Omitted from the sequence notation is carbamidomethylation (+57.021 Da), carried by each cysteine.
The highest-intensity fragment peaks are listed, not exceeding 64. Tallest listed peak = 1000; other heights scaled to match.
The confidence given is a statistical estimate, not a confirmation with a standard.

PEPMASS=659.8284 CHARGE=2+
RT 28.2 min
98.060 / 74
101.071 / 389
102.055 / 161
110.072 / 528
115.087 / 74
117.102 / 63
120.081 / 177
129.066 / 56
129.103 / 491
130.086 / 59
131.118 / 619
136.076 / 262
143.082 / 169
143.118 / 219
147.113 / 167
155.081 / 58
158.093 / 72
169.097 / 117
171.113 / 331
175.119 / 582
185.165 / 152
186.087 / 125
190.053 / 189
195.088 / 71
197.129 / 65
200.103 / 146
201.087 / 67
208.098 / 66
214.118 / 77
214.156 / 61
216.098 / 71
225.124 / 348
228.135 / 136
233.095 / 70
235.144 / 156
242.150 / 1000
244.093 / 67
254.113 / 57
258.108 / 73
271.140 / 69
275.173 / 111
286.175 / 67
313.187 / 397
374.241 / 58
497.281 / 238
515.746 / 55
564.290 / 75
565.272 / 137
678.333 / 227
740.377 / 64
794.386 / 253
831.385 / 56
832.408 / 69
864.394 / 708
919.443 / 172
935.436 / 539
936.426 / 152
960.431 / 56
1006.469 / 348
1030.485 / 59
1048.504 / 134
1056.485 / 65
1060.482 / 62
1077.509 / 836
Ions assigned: b2 = 242.150, y11 = 1077.509, y8 = 864.394, y1 = 175.119, y9 = 935.436, b3 = 313.187, imm(Q) = 101.071, y10 = 1006.469, b2-17 = 225.124, b9-18 = 794.386, y6 = 678.333, imm(F) = 120.081, internal-AA = 143.082, imm(E) = 102.055, internal-QA = 200.103, internal-NA = 186.087, internal-AAA = 214.118, y5 = 564.290, internal-AA-28 = 115.087, internal-AGE = 258.108, y1-17 = 158.093, internal-EN-28 = 216.098, internal-QAA = 271.140, internal-EN = 244.093, y11-17 = 1060.482, a2 = 214.156, internal-AG = 129.066
Peptide call: LQAAAGENGNAFR, 0.99
Elemental formula: C55H87N19O19; Error: -0.2 ppm; Matched intensity: 57%; Bond coverage: 7 of 12; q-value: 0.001; Organism: Phaeocystis antarctica; Precursor neutral mass: 1317.642 Da; Order not fixed by the main ion series: L1-Q2, G6-E7, G9-F12

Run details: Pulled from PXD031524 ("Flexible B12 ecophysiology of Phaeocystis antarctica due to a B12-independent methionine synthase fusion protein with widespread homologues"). The sample under study is from Phaeocystis antarctica. The proteins underwent trypsin digestion. Instrument: Q Exactive.